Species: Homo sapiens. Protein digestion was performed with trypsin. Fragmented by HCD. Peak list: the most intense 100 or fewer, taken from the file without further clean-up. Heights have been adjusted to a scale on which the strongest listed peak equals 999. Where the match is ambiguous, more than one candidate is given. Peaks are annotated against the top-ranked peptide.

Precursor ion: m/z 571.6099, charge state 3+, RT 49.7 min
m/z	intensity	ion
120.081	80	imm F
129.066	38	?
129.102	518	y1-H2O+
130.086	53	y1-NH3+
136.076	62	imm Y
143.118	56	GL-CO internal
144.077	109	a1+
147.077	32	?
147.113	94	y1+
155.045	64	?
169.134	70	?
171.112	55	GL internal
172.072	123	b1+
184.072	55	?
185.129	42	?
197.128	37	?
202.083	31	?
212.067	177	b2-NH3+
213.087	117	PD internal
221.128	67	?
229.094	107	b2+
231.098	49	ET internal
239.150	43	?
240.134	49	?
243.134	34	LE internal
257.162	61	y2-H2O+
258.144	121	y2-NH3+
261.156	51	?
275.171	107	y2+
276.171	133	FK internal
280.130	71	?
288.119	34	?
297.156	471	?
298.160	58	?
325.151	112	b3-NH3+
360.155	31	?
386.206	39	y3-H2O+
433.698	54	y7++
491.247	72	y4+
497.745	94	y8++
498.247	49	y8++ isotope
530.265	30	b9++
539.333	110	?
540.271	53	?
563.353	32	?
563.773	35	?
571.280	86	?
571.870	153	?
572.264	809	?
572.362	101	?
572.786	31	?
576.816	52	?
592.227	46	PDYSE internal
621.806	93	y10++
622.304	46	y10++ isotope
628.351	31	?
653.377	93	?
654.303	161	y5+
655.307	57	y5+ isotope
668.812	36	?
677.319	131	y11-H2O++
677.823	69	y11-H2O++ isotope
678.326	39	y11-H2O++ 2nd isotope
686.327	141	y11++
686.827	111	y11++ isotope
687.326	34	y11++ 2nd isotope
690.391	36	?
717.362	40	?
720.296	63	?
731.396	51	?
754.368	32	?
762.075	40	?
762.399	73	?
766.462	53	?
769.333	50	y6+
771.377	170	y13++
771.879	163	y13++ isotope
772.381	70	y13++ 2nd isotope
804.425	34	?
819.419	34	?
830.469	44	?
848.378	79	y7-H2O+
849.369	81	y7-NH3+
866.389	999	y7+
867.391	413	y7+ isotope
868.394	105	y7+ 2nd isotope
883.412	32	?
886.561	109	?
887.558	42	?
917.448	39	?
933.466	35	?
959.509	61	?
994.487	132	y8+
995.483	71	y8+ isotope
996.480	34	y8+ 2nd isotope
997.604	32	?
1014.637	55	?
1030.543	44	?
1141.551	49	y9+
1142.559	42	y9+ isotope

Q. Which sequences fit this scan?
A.
  [+43.0058]-QGLETFKPDYSEQK	99%

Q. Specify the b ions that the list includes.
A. b1, b2 and b9.

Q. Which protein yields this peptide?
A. FMR1-interacting protein NUFIP2 (NUFIP2, Q7Z417), residues 256 to 269.